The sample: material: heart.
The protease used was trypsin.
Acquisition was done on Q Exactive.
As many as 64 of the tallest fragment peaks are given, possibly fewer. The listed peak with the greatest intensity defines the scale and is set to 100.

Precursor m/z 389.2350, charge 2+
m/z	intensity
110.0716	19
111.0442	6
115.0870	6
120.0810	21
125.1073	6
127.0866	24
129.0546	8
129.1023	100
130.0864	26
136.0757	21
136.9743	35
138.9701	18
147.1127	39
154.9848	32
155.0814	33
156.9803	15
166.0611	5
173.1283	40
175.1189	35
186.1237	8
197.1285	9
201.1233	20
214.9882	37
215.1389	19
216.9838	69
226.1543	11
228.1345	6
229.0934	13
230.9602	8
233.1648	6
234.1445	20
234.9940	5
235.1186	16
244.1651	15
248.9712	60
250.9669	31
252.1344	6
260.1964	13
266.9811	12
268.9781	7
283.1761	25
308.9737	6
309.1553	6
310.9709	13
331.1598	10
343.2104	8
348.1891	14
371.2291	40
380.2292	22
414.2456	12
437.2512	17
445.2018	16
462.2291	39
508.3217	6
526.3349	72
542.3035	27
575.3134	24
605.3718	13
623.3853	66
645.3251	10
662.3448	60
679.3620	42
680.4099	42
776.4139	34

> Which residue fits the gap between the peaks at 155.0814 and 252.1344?
Difference 97.0530, in line with proline (P) (residue mass 97.0528).

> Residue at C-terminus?
Lysine (K).

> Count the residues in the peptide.
The peptide has 8 residues.

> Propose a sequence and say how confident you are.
{"PGPPGKPK": "98%"}

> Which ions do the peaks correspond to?
m/z 127.0866: a2
m/z 129.1023: y1-H2O
m/z 130.0864: y1-NH3
m/z 147.1127: y1
m/z 155.0814: b2
m/z 226.1543: y2-H2O
m/z 244.1651: y2
m/z 252.1344: b3
m/z 283.1761: internal-PGK
m/z 309.1553: internal-GPPG
m/z 380.2292: p-H2O++
m/z 526.3349: y5
m/z 623.3853: y6
m/z 680.4099: y7

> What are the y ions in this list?
y1, y2, y5, y6 and y7.

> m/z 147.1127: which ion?
It is y1 at m/z 147.1127: the last residue (K), charge 1+.